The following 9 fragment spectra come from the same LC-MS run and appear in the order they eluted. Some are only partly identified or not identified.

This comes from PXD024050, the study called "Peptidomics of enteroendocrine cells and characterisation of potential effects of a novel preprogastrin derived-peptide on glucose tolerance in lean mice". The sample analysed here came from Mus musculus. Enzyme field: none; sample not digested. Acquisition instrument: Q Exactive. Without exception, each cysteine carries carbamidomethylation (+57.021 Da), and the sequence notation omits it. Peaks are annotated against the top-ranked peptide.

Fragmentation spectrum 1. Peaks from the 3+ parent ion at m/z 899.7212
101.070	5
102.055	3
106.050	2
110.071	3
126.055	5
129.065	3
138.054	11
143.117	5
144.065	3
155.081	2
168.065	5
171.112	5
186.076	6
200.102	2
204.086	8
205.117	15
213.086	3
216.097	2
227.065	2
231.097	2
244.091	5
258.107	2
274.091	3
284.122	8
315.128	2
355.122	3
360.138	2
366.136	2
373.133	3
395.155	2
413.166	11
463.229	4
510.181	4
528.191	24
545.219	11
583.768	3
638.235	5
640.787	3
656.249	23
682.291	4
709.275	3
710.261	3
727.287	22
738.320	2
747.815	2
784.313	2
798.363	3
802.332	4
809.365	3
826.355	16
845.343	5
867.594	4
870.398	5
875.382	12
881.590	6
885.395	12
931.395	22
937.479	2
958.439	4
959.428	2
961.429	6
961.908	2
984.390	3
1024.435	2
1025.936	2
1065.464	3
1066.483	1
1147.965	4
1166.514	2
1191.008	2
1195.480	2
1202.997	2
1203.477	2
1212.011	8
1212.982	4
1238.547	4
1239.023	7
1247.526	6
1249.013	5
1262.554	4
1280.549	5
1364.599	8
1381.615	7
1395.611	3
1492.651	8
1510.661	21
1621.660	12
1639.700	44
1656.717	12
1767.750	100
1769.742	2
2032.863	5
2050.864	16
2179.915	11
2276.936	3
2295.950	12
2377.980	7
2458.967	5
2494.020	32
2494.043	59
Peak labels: nothing assigned
Rank 1: no reliable match

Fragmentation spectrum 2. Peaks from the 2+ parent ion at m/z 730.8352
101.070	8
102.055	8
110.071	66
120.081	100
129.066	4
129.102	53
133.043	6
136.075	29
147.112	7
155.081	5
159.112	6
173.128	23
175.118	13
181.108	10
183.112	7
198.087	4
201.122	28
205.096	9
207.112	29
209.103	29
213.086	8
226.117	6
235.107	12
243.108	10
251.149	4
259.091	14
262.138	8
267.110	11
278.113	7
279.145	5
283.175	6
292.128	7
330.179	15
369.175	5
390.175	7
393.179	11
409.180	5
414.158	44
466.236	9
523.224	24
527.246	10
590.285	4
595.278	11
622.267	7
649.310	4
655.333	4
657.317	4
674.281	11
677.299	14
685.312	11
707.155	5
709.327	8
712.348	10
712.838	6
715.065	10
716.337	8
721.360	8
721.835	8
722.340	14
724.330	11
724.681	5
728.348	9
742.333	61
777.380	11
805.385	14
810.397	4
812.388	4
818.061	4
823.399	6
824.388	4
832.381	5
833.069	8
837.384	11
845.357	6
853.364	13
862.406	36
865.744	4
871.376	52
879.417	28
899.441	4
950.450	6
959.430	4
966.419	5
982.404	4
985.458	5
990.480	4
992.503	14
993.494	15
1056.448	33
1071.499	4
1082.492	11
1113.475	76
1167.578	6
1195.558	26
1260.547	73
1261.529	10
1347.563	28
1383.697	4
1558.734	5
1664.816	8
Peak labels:
| m/z | ion |
|---|---|
| 101.070 | Q immonium |
| 102.055 | E immonium |
| 110.071 | H immonium |
| 120.081 | F immonium |
| 173.128 | a2 |
| 183.112 | b2-18 |
| 201.122 | b2 |
| 205.096 | int FG |
| 207.112 | int SF-28 |
| 235.107 | int SF |
| 243.108 | int GGQ |
| 251.149 | int LH |
| 259.091 | y2-18 |
| 267.110 | int HE |
| 292.128 | int SFG |
| 330.179 | b3-18 |
| 390.175 | int FGGQ |
| 414.158 | y3 |
| 527.246 | y4 |
| 590.285 | b6 |
| 622.267 | y12-17(2+) |
| 657.317 | b13(2+) |
| 674.281 | y13(2+) |
| 685.312 | y6 |
| 721.835 | precursor-18(2+) |
| 722.340 | precursor-18(2+)+i |
| 724.330 | y7-18 |
| 742.333 | y7 |
| 853.364 | y8-18 |
| 871.376 | y8 |
| 982.404 | y9-17 |
| 1056.448 | y10 |
| 1113.475 | y11 |
| 1260.547 | y12 |
| 1347.563 | y13 |
Rank 1: ISFGGQEGSALHEE
Reliability: almost certain
Next best: none
PTMs: none
Calculated mass: 1459.6579 Da
Matched intensity: 56%
Cleavages seen: 10 of 13

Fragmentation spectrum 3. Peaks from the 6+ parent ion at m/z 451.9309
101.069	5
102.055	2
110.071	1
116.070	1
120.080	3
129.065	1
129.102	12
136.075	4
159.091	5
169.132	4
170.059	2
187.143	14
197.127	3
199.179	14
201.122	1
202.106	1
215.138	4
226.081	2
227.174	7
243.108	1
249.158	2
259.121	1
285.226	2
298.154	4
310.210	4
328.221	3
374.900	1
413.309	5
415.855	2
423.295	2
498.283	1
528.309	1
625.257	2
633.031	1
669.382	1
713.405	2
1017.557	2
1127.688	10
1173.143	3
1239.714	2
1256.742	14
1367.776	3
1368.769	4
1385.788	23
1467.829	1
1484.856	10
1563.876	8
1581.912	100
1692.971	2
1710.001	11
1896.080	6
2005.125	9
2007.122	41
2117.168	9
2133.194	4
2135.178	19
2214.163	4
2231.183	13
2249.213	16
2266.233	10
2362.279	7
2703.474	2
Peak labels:
| m/z | ion |
|---|---|
| 101.069 | Q immonium |
| 102.055 | E immonium |
| 159.091 | W immonium |
| 169.132 | int PV-28 |
| 187.143 | int IT-28 |
| 197.127 | int PV |
| 199.179 | a2 |
| 215.138 | int IT |
| 227.174 | b2 |
| 243.108 | int NQ |
| 310.210 | b3-18 |
| 328.221 | b3 |
| 423.295 | b4-18 |
| 1239.714 | y10-17 |
| 1256.742 | y10 |
| 1367.776 | y11-18 |
| 1368.769 | y11-17 |
| 1385.788 | y11 |
| 1467.829 | y12-17 |
| 1484.856 | y12 |
| 1581.912 | y13 |
| 1692.971 | y14-17 |
| 1710.001 | y14 |
| 1896.080 | y15 |
| 2007.122 | y16-17 |
| 2135.178 | y17-17 |
| 2249.213 | y18-17 |
| 2266.233 | y18 |
| 2362.279 | y19-17 |
Rank 1: LITINQQWKPVEELQKVRRATR
Reliability: highly likely
Next best: none
PTMs: none
Calculated mass: 2705.5453 Da
Matched intensity: 74%
Cleavages seen: 9 of 21
Source protein: Normal mucosa of esophagus-specific gene 1 protein (Nmes1, Q810Q5)
Residues: 62-83

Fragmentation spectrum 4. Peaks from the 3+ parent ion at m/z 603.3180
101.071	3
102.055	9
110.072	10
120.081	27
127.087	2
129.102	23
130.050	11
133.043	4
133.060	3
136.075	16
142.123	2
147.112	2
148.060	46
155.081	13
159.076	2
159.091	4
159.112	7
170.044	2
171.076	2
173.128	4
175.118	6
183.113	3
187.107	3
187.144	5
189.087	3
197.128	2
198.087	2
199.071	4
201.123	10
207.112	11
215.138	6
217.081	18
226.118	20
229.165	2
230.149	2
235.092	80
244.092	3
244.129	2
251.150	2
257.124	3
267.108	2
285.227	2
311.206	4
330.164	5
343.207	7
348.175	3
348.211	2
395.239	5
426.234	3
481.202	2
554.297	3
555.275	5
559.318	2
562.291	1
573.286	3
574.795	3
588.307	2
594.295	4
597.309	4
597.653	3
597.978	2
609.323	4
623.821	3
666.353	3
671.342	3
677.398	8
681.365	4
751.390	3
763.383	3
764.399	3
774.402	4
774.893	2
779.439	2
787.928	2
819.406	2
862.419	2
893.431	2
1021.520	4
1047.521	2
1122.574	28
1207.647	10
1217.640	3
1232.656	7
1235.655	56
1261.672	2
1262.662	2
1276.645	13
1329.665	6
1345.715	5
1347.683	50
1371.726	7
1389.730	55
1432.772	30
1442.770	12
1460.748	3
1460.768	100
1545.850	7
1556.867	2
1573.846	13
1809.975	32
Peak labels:
| m/z | ion |
|---|---|
| 102.055 | E immonium |
| 110.072 | H immonium |
| 127.087 | int PG-28 |
| 130.050 | y1-18 |
| 148.060 | y1 |
| 155.081 | int PG |
| 173.128 | int LS-28 |
| 183.113 | int LS-18 |
| 187.144 | a2 |
| 197.128 | b2-18 |
| 201.123 | int LS |
| 215.138 | b2 |
| 217.081 | y2-18 |
| 226.118 | int PGA |
| 230.149 | int TK |
| 235.092 | y2 |
| 251.150 | int HL |
| 267.108 | int EH |
| 330.164 | y3-18 |
| 348.175 | y3 |
| 426.234 | int PGALS |
| 481.202 | int HLDD |
| 555.275 | y6-18 |
| 573.286 | y6 |
| 597.309 | precursor-18(3+) |
| 609.323 | b11-18(2+) |
| 779.439 | b7 |
| 1122.574 | b10 |
| 1217.640 | b11-18 |
| 1235.655 | b11 |
| 1371.726 | b13-18 |
| 1389.730 | b13 |
| 1432.772 | a14 |
| 1442.770 | b14-18 |
| 1460.768 | b14 |
| 1545.850 | a15 |
| 1573.846 | b15 |
Rank 1: LTKAVEHLDDLPGALSE
Reliability: almost certain
Next best: none
PTMs: none
Calculated mass: 1806.9363 Da
Matched intensity: 62%
Cleavages seen: 8 of 16
Source protein: Hemoglobin subunit alpha (HBA, P01966)
Residues: 67-83

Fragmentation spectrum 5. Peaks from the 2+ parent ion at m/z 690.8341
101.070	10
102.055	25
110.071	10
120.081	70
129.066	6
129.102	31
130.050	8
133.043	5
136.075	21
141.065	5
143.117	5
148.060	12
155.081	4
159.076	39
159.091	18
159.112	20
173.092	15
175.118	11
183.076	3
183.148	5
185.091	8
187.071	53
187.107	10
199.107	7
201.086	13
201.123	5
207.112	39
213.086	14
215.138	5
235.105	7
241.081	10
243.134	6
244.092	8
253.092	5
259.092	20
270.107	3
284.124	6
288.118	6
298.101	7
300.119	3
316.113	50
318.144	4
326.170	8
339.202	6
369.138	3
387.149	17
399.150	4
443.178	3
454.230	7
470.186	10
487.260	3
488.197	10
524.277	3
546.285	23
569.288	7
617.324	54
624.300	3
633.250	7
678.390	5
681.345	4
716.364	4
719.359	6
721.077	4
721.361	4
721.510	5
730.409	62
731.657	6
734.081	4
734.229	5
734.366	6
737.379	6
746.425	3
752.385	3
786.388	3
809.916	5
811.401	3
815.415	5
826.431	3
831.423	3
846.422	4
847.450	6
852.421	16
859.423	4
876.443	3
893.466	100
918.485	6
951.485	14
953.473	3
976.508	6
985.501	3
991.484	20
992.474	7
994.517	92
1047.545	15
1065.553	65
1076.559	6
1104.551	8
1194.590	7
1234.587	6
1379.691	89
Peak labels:
| m/z | ion |
|---|---|
| 102.055 | E immonium |
| 130.050 | y1-18 |
| 136.075 | Y immonium |
| 148.060 | y1 |
| 155.081 | int AT-18 |
| 159.076 | a2 |
| 173.092 | int AT |
| 183.076 | int AE-18 |
| 187.071 | b2 |
| 201.086 | int AE |
| 215.138 | int IE-28 |
| 243.134 | int IE |
| 259.092 | y2-18 |
| 288.118 | a3 |
| 298.101 | b3-18 |
| 316.113 | b3 |
| 369.138 | b4-18 |
| 387.149 | b4 |
| 470.186 | b5-18 |
| 488.197 | b5 |
| 524.277 | y9-18(2+) |
| 546.285 | y4 |
| 617.324 | y5 |
| 633.250 | b6-18 |
| 730.409 | y6 |
| 876.443 | y7-17 |
| 893.466 | y7 |
| 976.508 | y8-18 |
| 991.484 | b9 |
| 994.517 | y8 |
| 1047.545 | y9-18 |
| 1065.553 | y9 |
| 1194.590 | y10 |
Rank 1: DAEATYLARIEE
Reliability: almost certain
Next best: none
PTMs: none
Calculated mass: 1379.6569 Da
Matched intensity: 56%
Cleavages seen: 9 of 11
Source protein: Keratin, type I cytoskeletal 19 (Krt19, P19001)
Residues: 269-280

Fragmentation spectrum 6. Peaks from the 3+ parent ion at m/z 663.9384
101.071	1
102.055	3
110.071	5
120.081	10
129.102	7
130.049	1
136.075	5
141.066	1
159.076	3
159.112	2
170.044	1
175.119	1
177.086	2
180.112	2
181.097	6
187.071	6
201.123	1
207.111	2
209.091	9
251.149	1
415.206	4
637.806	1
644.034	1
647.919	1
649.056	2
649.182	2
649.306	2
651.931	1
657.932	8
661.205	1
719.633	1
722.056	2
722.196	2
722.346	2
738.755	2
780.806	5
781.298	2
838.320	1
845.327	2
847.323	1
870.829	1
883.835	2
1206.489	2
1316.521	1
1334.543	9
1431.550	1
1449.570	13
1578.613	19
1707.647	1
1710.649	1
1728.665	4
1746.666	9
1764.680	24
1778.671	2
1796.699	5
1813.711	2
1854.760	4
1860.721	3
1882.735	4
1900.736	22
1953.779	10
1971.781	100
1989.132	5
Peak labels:
| m/z | ion |
|---|---|
| 101.071 | Q immonium |
| 102.055 | a1 |
| 120.081 | F immonium |
| 159.076 | y2-18 |
| 177.086 | y2 |
| 657.932 | precursor-18(3+) |
| 1796.699 | b16-17 |
| 1813.711 | b16 |
| 1860.721 | y17 |
| 1882.735 | b17-18 |
| 1900.736 | b17 |
Rank 1: EEGNQEFTSKMENSSDSA
Reliability: about even
Next best: none

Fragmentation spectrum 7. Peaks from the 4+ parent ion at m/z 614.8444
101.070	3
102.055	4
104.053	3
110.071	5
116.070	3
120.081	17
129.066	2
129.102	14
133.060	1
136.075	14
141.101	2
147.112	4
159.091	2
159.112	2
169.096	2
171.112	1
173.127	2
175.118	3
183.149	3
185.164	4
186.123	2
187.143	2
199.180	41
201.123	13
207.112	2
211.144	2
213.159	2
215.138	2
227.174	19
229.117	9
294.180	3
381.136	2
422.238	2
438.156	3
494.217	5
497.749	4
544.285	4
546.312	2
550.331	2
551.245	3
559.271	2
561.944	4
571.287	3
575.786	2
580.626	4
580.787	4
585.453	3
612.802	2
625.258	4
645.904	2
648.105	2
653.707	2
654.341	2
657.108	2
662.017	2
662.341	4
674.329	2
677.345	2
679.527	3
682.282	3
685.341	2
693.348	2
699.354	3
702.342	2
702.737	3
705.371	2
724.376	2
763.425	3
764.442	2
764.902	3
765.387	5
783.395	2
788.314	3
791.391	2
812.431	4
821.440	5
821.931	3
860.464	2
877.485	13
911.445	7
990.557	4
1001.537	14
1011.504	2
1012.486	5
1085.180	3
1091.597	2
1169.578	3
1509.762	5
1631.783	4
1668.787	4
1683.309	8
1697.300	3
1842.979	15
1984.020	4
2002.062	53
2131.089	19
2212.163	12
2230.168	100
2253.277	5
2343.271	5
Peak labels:
| m/z | ion |
|---|---|
| 101.070 | Q immonium |
| 102.055 | E immonium |
| 120.081 | F immonium |
| 129.102 | y1-18 |
| 147.112 | y1 |
| 185.164 | int IV-28 |
| 187.143 | int TL-28 |
| 199.180 | a2 |
| 201.123 | int VE-28 |
| 213.159 | int IV |
| 215.138 | int TL |
| 227.174 | b2 |
| 229.117 | int VE |
| 294.180 | y2 |
| 422.238 | y3 |
| 546.312 | y9(2+) |
| 550.331 | y4 |
| 860.464 | y7-17 |
| 877.485 | y7 |
| 1001.537 | y17(2+) |
| 1091.597 | b10-17 |
| 2002.062 | y17 |
| 2131.089 | y18 |
| 2212.163 | y19-18 |
| 2230.168 | y19 |
| 2343.271 | y20 |
Rank 1: LIVEPSRELAEQTLNNVKQFK
Reliability: almost certain
Next best: none
PTMs: none
Calculated mass: 2455.3435 Da
Matched intensity: 59%
Cleavages seen: 10 of 20
Source protein: ATP-dependent RNA helicase DDX1 (Ddx1, Q91VR5)
Residues: 290-310

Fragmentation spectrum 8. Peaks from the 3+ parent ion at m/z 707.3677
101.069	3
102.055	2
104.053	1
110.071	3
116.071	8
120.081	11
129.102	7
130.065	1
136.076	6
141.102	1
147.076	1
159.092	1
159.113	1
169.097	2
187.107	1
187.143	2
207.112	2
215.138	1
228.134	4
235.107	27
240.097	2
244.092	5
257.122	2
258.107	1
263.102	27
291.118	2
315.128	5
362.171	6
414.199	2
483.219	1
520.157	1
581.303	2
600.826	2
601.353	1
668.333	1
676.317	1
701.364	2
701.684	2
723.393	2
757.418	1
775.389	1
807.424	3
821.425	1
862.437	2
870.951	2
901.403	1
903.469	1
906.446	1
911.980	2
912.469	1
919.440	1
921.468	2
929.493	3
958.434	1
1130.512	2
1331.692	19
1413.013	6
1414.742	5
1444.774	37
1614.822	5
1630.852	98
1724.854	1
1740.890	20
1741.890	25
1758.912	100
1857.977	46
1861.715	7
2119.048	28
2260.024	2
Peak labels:
| m/z | ion |
|---|---|
| 101.069 | Q immonium |
| 104.053 | M immonium |
| 120.081 | F immonium |
| 159.092 | W immonium |
| 228.134 | int VQ |
| 235.107 | a2 |
| 263.102 | b2 |
| 362.171 | b3 |
| 414.199 | y4-17 |
| 600.826 | y10(2+) |
| 701.364 | y6 |
| 701.684 | precursor-17(3+) |
| 807.424 | y13-17(2+) |
| 870.951 | y14-18(2+) |
| 929.493 | y15(2+) |
| 1331.692 | y11 |
| 1444.774 | y12 |
| 1630.852 | y13 |
| 1740.890 | y14-18 |
| 1741.890 | y14-17 |
| 1758.912 | y14 |
| 1857.977 | y15 |
Rank 1: DFVQWLMNTKRNRNNIA
Reliability: highly likely
Next best: none
PTMs: none
Calculated mass: 2119.0745 Da
Matched intensity: 76%
Cleavages seen: 7 of 16
Source protein: Pro-glucagon (Gcg, P55095)
Residues: 73-89

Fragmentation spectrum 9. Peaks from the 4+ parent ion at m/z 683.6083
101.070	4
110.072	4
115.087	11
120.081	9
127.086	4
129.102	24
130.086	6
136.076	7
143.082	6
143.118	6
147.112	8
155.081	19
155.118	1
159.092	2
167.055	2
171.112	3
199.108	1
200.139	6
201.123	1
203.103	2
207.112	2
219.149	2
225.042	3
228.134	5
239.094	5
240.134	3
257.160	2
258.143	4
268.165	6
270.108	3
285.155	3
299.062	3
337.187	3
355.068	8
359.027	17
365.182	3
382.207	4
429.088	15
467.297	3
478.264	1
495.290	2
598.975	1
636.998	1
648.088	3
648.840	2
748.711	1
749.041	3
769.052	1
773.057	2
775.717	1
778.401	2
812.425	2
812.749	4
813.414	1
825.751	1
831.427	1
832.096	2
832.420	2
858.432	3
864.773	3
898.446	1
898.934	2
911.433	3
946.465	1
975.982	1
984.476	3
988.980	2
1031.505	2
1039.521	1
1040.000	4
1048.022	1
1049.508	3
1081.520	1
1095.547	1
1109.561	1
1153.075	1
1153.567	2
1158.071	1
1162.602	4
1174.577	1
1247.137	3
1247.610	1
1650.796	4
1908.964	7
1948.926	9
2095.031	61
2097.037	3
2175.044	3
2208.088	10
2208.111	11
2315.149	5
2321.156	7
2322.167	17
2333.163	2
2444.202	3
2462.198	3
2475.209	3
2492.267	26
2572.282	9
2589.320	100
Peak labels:
| m/z | ion |
|---|---|
| 101.070 | Q immonium |
| 115.087 | a2 |
| 127.086 | int PG-28 |
| 129.102 | y1-18 |
| 130.086 | y1-17 |
| 136.076 | Y immonium |
| 143.082 | b2 |
| 143.118 | int GL-28 |
| 147.112 | y1 |
| 155.081 | int PG |
| 171.112 | int GL |
| 200.139 | int LN-28 |
| 228.134 | int LN |
| 240.134 | b3 |
| 257.160 | y2-18 |
| 258.143 | y2-17 |
| 268.165 | int PGL |
| 285.155 | int GLN |
| 382.207 | int PGLN |
| 495.290 | int PGLNL |
| 636.998 | y15(3+) |
| 648.088 | y22(4+) |
| 812.425 | y20(3+) |
| 831.427 | y21(3+) |
| 898.446 | y14(2+) |
| 946.465 | y15-17(2+) |
| 1039.521 | y17-17(2+) |
| 1048.022 | y17(2+) |
| 1095.547 | y18-18(2+) |
| 1153.075 | y19-17(2+) |
| 1153.567 | y19-17(2+)+i |
| 1908.964 | y15 |
| 2095.031 | y17 |
| 2208.111 | y18 |
| 2322.167 | y19 |
| 2475.209 | y21-17 |
| 2492.267 | y21 |
| 2572.282 | y22-17 |
| 2589.320 | y22 |
Rank 1: AAPGLNLGEIMNEMRQRYEVLAQK
Reliability: highly likely
Next best: none
PTMs: none
Calculated mass: 2730.3945 Da
Matched intensity: 65%
Cleavages seen: 9 of 23
Source protein: Keratin, type I cytoskeletal 20 (Krt20, Q9D312)
Residues: 236-259